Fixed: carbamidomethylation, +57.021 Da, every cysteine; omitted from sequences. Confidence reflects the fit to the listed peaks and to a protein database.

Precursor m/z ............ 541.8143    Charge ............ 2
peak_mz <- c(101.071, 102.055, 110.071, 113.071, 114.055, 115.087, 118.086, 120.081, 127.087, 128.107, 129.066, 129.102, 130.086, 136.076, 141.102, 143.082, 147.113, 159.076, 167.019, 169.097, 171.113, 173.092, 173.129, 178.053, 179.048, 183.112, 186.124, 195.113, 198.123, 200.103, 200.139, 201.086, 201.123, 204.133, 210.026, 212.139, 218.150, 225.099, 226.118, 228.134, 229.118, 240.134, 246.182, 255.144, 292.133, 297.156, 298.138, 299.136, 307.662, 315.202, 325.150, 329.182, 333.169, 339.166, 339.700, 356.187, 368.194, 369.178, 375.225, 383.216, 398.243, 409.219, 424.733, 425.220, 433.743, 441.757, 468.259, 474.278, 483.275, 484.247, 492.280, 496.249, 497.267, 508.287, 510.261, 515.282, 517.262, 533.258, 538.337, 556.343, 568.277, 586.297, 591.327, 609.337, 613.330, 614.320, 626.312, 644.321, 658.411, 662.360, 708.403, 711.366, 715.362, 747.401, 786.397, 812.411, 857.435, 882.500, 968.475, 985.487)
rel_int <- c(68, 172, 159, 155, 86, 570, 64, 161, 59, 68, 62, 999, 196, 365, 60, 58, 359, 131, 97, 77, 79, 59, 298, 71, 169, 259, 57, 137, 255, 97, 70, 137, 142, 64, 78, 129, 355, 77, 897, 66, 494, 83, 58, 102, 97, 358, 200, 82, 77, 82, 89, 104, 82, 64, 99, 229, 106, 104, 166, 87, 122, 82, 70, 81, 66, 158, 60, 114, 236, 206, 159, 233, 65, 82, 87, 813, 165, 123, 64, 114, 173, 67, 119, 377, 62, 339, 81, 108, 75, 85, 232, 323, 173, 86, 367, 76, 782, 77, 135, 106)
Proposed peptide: VTSHAIVKEV [high]
Mods: none; Elemental formula: C48H83N13O15; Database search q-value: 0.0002; From protein: Neurofilament medium polypeptide (NEFM, P07197); Cleavage: one end was not made by the enzyme; Order taken from the database: K8-E9
Peak identities:
imm(E)	102.055
imm(H)	110.071
y1	118.086
a2	173.129
b2-H2O	183.112
b2	201.123
y2-H2O	229.118
y3	375.225
y7²⁺	398.243
int. SHAI	409.219
b4	425.220
y8²⁺	441.757
a5	468.259
b9²⁺	483.275
y9²⁺	492.280
b5	496.249
b6-H2O	591.327
b6	609.337
y6	658.411
b7	708.403
y8	882.500

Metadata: Species sampled: Homo sapiens. Conditions of this sample: material: brain; extract: sarkosyl-insoluble fraction; method: label-free LC-MS/MS, Q Exactive Plus. The sample was digested using trypsin. Tandem mass spectra were obtained by HCD.